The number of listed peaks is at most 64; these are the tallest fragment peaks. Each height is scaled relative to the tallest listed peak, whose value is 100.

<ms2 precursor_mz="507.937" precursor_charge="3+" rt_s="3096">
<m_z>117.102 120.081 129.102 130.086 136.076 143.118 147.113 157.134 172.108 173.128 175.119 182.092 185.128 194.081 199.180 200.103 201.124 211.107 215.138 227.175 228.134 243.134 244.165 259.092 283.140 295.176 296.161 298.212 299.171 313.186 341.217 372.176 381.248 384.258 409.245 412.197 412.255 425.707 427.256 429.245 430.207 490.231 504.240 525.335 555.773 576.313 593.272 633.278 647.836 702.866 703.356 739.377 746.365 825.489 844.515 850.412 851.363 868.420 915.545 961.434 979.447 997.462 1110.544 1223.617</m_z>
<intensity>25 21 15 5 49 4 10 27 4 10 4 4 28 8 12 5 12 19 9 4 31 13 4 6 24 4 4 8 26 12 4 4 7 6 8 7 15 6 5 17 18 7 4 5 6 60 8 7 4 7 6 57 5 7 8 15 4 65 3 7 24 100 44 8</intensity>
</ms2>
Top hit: VQALIEEYFN[Ammonia-loss]GKK
Match probability: 70%
Competing matches: -
Measured neutral mass: 1520.789 Da
Fragment assignments:
120.08,imm. F
129.10,y1-H2O
130.09,y1-NH3
136.08,imm. Y
147.11,y1
157.13,internal-AL-CO
172.11,internal-QA-CO
185.13,internal-AL
199.18,internal-LI-CO
200.10,internal-QA
211.11,b2-NH3
215.14,internal-IE-CO
227.18,internal-LI
228.13,b2
243.13,internal-IE
259.09,internal-EE
283.14,internal-N[Ammonia-loss]GK
298.21,internal-ALI
299.17,b3
313.19,internal-QAL
372.18,internal-IEE
384.26,a4
412.26,b4
425.71,y7-H2O++
427.26,internal-ALIE
429.25,y4
430.21,internal-FN[Ammonia-loss]GK
490.23,y8-H2O++
525.34,b5
555.77,y9++
576.31,y5
647.84,y11++
702.87,y12-H2O++
703.36,y12-NH3++
739.38,y6
850.41,y7-H2O
868.42,y7
979.45,y8-H2O
997.46,y8
1110.54,y9

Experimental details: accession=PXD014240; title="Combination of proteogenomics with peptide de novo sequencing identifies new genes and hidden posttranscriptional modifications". Sampled organism(s): Sordaria macrospora. Recorded for this sample: strain: R19027 (wild type); genotype: wild type; genome: PRJNA391581; material: mycelium; time: 7 days; medium: BMM liquid medium; method: trypsin digestion, pH 8. Proteins were proteolysed with trypsin.